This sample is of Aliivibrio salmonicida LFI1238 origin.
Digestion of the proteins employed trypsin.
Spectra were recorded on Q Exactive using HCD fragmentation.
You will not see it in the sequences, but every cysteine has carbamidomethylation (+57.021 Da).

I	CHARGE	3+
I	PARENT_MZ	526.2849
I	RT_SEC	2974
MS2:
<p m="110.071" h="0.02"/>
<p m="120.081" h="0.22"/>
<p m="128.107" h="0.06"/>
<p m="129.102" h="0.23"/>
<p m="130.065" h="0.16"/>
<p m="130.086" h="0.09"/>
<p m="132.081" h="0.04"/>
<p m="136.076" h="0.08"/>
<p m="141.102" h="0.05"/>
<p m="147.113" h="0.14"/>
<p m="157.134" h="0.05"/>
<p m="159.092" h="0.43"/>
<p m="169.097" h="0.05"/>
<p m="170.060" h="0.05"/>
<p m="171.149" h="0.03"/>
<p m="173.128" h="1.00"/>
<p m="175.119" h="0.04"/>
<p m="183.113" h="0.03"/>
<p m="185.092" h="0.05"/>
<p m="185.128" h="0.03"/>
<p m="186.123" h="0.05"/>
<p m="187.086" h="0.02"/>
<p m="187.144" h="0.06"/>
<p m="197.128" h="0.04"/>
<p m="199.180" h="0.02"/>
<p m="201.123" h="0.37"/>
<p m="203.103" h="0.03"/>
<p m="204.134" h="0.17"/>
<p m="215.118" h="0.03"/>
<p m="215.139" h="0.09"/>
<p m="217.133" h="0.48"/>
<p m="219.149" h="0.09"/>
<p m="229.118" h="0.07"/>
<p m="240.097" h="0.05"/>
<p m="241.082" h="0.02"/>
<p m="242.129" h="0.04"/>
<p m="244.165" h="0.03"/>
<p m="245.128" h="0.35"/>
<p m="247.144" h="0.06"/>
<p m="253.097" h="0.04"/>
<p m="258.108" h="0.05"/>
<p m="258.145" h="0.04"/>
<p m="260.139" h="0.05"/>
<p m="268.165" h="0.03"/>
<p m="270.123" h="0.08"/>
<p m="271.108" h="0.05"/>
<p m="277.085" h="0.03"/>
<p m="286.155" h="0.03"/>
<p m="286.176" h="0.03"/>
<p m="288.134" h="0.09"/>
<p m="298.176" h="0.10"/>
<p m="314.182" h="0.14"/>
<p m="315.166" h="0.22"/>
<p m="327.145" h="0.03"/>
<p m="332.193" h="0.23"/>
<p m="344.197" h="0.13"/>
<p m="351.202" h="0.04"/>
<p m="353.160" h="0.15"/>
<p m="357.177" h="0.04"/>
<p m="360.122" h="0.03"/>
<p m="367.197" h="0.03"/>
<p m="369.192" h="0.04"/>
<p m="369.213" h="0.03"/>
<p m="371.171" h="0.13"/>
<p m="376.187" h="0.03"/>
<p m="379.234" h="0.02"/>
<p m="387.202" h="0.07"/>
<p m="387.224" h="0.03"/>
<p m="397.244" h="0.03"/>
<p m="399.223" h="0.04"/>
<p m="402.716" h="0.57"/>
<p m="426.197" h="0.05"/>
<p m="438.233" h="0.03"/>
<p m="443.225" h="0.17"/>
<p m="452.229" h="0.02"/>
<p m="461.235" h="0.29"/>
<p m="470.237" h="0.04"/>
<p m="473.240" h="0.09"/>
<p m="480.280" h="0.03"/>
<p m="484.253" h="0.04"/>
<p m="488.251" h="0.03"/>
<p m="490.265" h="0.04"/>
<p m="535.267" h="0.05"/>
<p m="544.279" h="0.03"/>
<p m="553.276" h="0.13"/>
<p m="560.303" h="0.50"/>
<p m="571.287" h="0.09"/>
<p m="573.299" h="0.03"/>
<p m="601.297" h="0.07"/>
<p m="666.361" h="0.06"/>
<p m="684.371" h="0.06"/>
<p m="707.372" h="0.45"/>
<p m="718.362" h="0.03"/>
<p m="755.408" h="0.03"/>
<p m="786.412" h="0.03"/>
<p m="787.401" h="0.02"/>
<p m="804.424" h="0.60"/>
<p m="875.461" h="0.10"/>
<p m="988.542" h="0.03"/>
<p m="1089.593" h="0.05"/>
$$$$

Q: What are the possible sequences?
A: TVWTTLAPFVEQGK (prob. 0.99)

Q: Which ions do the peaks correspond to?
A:
m/z 147.113: y1
m/z 204.134: y2
m/z 332.193: y3
m/z 461.235: y4
m/z 560.303: y5
m/z 707.372: y6
m/z 804.424: y7
m/z 402.716: y7^2+
m/z 875.461: y8
m/z 438.233: y8^2+
m/z 988.542: y9
m/z 1089.593: y10
m/z 201.123: b2
m/z 387.202: b3
m/z 488.251: b4
m/z 129.102: y1-H2O
m/z 130.086: y1-NH3
m/z 186.123: y2-H2O
m/z 314.182: y3-H2O
m/z 315.166: y3-NH3
m/z 443.225: y4-H2O
m/z 786.412: y7-H2O
m/z 787.401: y7-NH3
m/z 183.113: b2-H2O
m/z 369.192: b3-H2O
m/z 470.237: b4-H2O
m/z 571.287: b5-H2O
m/z 684.371: b6-H2O
m/z 755.408: b7-H2O
m/z 173.128: a2
m/z 141.102: int. AP-CO
m/z 157.134: int. LA-CO
m/z 169.097: int. AP
m/z 185.092: int. TT-H2O
m/z 185.128: int. LA
m/z 187.144: int. TL-CO
m/z 197.128: int. TL-H2O
m/z 203.103: int. TT
m/z 215.139: int. TL
m/z 217.133: int. PF-CO
m/z 219.149: int. FV-CO
m/z 229.118: int. VE
m/z 240.097: int. EQ-H2O
m/z 245.128: int. PF
m/z 247.144: int. FV
m/z 258.108: int. EQ
m/z 260.139: int. WT-CO
m/z 268.165: int. TLA-H2O
m/z 270.123: int. WT-H2O
m/z 286.155: int. VW
m/z 286.176: int. TLA
m/z 288.134: int. WT
m/z 344.197: int. PFV
m/z 357.177: int. VEQ
m/z 376.187: int. FVE
m/z 387.224: int. TTLA
m/z 473.240: int. PFVE
m/z 601.297: int. PFVEQ
m/z 120.081: immonium F
m/z 159.092: immonium W

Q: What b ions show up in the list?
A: b2, b3 and b4.

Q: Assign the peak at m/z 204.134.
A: The signal at m/z 204.134 is annotated y2: the last 2 residues (GK), charge 1+.

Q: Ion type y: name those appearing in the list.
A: y1, y2, y3, y4, y5, y6, y7, y8, y9 and y10.